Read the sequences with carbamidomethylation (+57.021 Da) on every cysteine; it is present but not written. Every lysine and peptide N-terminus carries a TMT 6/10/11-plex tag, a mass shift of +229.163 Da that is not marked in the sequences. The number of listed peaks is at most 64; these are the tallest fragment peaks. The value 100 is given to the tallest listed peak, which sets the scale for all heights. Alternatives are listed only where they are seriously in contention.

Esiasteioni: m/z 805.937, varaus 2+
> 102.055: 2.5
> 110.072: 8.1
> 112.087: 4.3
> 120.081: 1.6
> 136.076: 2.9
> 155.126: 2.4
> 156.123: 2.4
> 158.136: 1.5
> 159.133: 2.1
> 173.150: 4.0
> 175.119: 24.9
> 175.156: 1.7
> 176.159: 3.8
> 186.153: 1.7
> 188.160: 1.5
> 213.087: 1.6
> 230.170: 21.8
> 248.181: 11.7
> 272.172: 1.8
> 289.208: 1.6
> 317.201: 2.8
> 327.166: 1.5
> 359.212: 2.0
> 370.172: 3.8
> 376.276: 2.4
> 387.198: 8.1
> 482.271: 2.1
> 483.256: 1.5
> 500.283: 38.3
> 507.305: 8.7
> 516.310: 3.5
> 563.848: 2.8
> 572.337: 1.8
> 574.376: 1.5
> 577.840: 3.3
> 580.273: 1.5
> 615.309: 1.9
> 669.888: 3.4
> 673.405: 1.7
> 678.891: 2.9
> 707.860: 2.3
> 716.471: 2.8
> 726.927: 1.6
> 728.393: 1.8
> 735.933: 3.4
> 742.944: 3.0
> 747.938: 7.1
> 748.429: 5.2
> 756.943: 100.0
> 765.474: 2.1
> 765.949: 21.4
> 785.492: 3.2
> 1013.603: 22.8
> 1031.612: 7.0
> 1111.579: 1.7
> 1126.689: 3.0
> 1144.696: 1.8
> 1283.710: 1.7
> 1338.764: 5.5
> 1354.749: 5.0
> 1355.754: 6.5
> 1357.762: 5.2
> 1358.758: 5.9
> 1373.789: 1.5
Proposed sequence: EKS(ph)LDLPDR
How sure: firm
Next best: none found
Molecular formula: C61[13C]8H118N15[15N]2O24P
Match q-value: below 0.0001
Source protein: Disks large-associated protein 2 (Dlgap2, Q8BJ42)
Residues: 1010-1018
Organism: Mus musculus
Residues whose order the peaks leave open: P7-D8
Peak annotations:
> 102.055: 2.5 immonium E
> 110.072: 8.1 ?
> 112.087: 4.3 immonium R-NH3
> 120.081: 1.6 ?
> 136.076: 2.9 ?
> 155.126: 2.4 ?
> 156.123: 2.4 ?
> 158.136: 1.5 ?
> 159.133: 2.1 ?
> 173.150: 4.0 ?
> 175.119: 24.9 y1
> 175.156: 1.7 ?
> 176.159: 3.8 ?
> 186.153: 1.7 ?
> 188.160: 1.5 ?
> 213.087: 1.6 internal PD
> 230.170: 21.8 intact tag
> 248.181: 11.7 ?
> 272.172: 1.8 ?
> 289.208: 1.6 ?
> 317.201: 2.8 ?
> 327.166: 1.5 ?
> 359.212: 2.0 b1
> 370.172: 3.8 y3-NH3
> 376.276: 2.4 ?
> 387.198: 8.1 y3
> 482.271: 2.1 y4-H2O
> 483.256: 1.5 y4-NH3
> 500.283: 38.3 y4
> 507.305: 8.7 b5-H3PO4²⁺
> 516.310: 3.5 ?
> 563.848: 2.8 b6-H3PO4²⁺
> 572.337: 1.8 ?
> 574.376: 1.5 ?
> 577.840: 3.3 y8-H3PO4²⁺
> 580.273: 1.5 ?
> 615.309: 1.9 y5
> 669.888: 3.4 b8-H3PO4²⁺
> 673.405: 1.7 ?
> 678.891: 2.9 ?
> 707.860: 2.3 ?
> 716.471: 2.8 b2
> 726.927: 1.6 ?
> 728.393: 1.8 y6
> 735.933: 3.4 ?
> 742.944: 3.0 ?
> 747.938: 7.1 ?
> 748.429: 5.2 ?
> 756.943: 100.0 precursor-H3PO4²⁺
> 765.474: 2.1 ?
> 765.949: 21.4 ?
> 785.492: 3.2 b3-H3PO4
> 1013.603: 22.8 b5-H3PO4
> 1031.612: 7.0 ?
> 1111.579: 1.7 b5
> 1126.689: 3.0 b6-H3PO4
> 1144.696: 1.8 ?
> 1283.710: 1.7 ?
> 1338.764: 5.5 b8-H3PO4
> 1354.749: 5.0 ?
> 1355.754: 6.5 ?
> 1357.762: 5.2 ?
> 1358.758: 5.9 ?
> 1373.789: 1.5 ?

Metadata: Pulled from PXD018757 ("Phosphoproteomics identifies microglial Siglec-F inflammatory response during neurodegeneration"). Sample: Mus musculus. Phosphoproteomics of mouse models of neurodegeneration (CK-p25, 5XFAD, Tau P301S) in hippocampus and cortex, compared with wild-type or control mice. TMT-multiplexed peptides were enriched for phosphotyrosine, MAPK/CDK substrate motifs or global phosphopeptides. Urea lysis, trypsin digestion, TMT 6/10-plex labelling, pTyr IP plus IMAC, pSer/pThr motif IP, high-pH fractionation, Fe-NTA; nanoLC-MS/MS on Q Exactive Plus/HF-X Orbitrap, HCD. Sample conditions: method: TMT labelled, phosphopeptide enrichment, LC-MS/MS. Protease used: trypsin. Fragmentation technique: HCD.